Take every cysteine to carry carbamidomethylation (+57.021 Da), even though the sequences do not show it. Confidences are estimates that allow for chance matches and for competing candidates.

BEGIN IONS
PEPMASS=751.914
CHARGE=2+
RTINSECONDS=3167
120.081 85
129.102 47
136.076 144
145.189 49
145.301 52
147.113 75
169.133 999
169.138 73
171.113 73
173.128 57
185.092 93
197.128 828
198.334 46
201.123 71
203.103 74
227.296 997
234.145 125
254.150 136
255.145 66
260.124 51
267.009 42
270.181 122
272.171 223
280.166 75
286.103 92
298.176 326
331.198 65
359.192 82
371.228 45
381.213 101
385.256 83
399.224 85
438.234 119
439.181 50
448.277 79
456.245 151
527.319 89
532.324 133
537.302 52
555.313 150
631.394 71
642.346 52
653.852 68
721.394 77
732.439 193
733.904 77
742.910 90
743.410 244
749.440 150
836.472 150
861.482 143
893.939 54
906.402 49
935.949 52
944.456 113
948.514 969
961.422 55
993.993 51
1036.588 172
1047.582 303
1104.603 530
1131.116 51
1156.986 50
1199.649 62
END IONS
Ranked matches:
#1 PVTTGVSETVFLPR	almost certain
Calculated mass: 1501.8140 Da
Bond coverage: 11 of 13
Organism: Homo sapiens
Measured neutral mass: 1501.813 Da
Order not fixed by the main ion series: P1-V2, P13-R14
Ion assignments: 169.133 -> a2; 948.514 -> y8; 197.128 -> b2; 1104.603 -> y10; 298.176 -> b3; 1047.582 -> y9; 272.171 -> y2; 732.439 -> y6; 456.245 -> b5; 555.313 -> b6; 861.482 -> y7; 532.324 -> y4; 270.181 -> a3; 438.234 -> b5-H2O; 381.213 -> b4-H2O; 185.092 -> internal TT-H2O; 742.910 -> parent-H2O 2+; 527.319 -> a6; 120.081 -> imm. F; 399.224 -> b4; 385.256 -> y3; 359.192 -> internal VTTG; 280.166 -> b3-H2O; 203.103 -> internal TT; 631.394 -> y5; 201.123 -> internal VT; 653.852 -> y12 2+; 255.145 -> y2-NH3; 173.128 -> internal VT-CO; 537.302 -> b6-H2O; 642.346 -> b7; 260.124 -> internal TTG; 371.228 -> a4

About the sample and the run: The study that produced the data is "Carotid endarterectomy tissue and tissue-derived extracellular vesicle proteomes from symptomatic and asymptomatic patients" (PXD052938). The sample was obtained from Homo sapiens. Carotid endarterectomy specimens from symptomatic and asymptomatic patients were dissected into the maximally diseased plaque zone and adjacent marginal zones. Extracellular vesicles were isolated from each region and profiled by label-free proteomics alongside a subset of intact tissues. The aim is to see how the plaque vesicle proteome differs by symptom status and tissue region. Cleavage enzyme: trypsin. Instrument: Orbitrap Exploris 480 (fragmentation by HCD).